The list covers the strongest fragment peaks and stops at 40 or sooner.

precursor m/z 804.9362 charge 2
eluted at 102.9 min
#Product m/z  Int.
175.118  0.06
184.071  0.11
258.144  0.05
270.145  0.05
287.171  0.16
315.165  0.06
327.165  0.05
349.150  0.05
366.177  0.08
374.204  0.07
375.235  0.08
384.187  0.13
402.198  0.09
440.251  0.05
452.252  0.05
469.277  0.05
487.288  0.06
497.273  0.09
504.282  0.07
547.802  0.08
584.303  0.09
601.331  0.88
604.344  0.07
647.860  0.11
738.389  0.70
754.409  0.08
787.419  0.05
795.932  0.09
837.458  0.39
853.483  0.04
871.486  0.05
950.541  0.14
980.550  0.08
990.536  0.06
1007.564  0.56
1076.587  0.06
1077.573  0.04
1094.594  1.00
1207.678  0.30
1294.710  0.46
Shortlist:
  GSGLSLSGLVHPELSR - confident
Elemental formula: C69H117N21O23 | Monoisotopic mass: 1607.8631 Da | Precursor mass error: -3.3 ppm | Backbone bonds with an ion: 11 of 15 | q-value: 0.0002 | Protein match: Very long-chain specific acyl-CoA dehydrogenase, mitochondrial (ACADVL, P49748) | Residues: 516-531 | Taxon: Homo sapiens | Termini: one end was not made by the enzyme
Annotation: y1 175.118, y3 375.235, y4 504.282, y5 601.331, y6 738.389, y7 837.458, y8 950.541, y9 1007.564, y10 1094.594, y10++ 547.802, y11 1207.678, y11++ 604.344, y12 1294.710, y12++ 647.860, b4 315.165, b5 402.198, b10 871.486, y10-H2O 1076.587, y10-NH3 1077.573, b3-H2O 184.071, b5-H2O 384.187, b6-H2O 497.273, b7-H2O 584.303, b9-H2O 754.409, b10-H2O 853.483, b11-H2O 990.536, a4 287.171, a5 374.204, precursor-H2O++ 795.932, internal SGL 258.144

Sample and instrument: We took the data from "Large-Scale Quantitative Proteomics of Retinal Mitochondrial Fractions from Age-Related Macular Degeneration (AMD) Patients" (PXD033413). The material is from Homo sapiens. Sample conditions: material: retinal pigment epithelium, organelle-enriched fraction; clinical group: early AMD (Minnesota Grading System stage 2). Digestion: trypsin. Spectrometer: Orbitrap Fusion Lumos.